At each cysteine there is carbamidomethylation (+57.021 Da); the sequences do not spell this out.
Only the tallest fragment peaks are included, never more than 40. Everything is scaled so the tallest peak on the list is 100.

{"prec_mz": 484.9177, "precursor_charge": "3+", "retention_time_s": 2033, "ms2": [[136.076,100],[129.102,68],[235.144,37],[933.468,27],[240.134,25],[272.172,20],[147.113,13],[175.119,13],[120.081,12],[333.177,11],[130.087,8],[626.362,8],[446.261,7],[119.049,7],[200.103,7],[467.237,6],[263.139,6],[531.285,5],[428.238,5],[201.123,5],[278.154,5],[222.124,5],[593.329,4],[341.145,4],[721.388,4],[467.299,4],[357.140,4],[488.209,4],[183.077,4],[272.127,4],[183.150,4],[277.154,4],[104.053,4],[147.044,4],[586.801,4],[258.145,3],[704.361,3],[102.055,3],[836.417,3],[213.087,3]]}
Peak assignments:
imm E	102.055
imm F	120.081
y1-H2O	129.102
y1-NH3	130.087
imm Y	136.076
y1	147.113
int(PD)	213.087
a2	235.144
y2-H2O	258.145
b2	263.139
y3	333.177
int(PDQ)	341.145
y4	446.261
y8²⁺	467.237
y9²⁺	531.285
y10-H2O²⁺	586.801
y5	593.329
y6-NH3	704.361
y6	721.388
y7	836.417
y8	933.468
ID: YVEKPDQFIGEK - secure, 99%
Mods: none | Elemental formula: C67H101N15O21 | Theoretical neutral mass: 1451.7296 Da | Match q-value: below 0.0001 | Source protein: Ribosomal protein S1 family protein (MXAN_3559, Q1D6H1) | Position in protein: 194-205 | Species: Myxococcus xanthus | Observed mass: 1451.731 Da | Residues whose order the peaks leave open: Y1-V2, G10-E11

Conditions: Sample from Myxococcus xanthus DK 1622. The sample: strain: DK1622 derivative. Proteins were cut into peptides with trypsin. The peptides were measured on Q Exactive.